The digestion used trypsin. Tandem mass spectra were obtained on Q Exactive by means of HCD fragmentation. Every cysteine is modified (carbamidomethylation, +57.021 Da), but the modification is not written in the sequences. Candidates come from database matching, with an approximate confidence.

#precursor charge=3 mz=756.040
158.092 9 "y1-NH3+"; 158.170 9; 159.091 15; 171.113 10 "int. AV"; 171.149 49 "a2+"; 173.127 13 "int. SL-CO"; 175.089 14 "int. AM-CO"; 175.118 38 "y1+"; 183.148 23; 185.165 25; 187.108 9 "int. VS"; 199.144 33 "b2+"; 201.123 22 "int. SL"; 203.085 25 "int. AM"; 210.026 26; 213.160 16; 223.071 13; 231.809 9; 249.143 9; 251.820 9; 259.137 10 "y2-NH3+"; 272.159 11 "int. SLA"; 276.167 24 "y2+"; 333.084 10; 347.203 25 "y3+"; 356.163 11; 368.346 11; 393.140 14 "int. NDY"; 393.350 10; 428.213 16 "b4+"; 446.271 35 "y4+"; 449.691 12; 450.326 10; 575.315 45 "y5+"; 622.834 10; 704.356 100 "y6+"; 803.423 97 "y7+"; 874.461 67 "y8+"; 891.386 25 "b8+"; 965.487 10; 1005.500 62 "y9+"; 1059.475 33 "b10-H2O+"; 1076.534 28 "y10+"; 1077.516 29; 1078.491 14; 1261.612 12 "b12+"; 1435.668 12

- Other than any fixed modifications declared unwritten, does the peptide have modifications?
  Negative.

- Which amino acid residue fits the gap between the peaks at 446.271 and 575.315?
  Taking the difference yields 129.044, in agreement with glutamate (E), residue mass 129.043.

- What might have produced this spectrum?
  VVNDYGQDVSLAMAVEEVATR (0.99)

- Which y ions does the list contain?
  y1, y2, y3, y4, y5, y6, y7, y8, y9 and y10.